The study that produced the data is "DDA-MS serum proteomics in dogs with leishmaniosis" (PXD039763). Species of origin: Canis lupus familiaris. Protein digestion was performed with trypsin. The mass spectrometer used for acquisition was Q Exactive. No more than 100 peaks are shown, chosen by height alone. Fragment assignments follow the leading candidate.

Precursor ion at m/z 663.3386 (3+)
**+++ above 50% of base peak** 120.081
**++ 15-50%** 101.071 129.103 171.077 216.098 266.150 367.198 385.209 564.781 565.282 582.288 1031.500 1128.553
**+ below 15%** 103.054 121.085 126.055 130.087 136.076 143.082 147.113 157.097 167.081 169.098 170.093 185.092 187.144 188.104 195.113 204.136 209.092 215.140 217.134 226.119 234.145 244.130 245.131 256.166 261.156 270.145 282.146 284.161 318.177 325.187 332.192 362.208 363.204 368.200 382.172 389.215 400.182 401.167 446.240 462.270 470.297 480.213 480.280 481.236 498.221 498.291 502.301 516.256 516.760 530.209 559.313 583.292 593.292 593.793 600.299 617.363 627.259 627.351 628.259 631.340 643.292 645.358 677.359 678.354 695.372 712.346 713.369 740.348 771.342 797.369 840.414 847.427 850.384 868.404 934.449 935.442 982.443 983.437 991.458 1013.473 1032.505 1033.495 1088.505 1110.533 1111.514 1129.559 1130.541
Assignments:
147.113,y1+
261.156,y2+
332.192,y3+
389.215,y4+
195.113,y4++
502.301,y5+
631.340,y6+
934.449,y9+
1031.500,y10+
516.256,y10++
1128.553,y11+
564.781,y11++
216.098,b2+
400.182,b4+
600.299,b6+
129.103,y1-H2O+
130.087,y1-NH3+
244.130,y2-NH3+
1110.533,y11-H2O+
382.172,b4-H2O+
481.236,b5-H2O+
582.288,b6-H2O+
695.372,b7-H2O+
101.071,a1+
188.104,a2+
157.097,int SP-CO
167.081,int SP-H2O
185.092,int SP
187.144,int TL-CO
215.140,int TL
217.134,int FP-CO
245.131,int FP
266.150,int PSV-H2O
282.146,int PPS
284.161,int PSV
362.208,int TLF
385.209,int PSVT
401.167,int PSSE
498.221,int PPSSE
498.291,int PSVTL
530.209,int PSSEE
627.259,int PPSSEE
643.292,int PSSEEL
645.358,int PSVTLF
120.081,imm. F
121.085,imm. F isotope
516.760,y10++ isotope
565.282,y11++ isotope
583.292,b6-H2O+ isotope
628.259,int PPSSEE isotope
1032.505,y10+ isotope
1129.559,y11+ isotope
Best hit: [+57.0215]-ASPSVTLFPPSSEELGANK (moderate, 75%)
Neutral mass: 1986.994 Da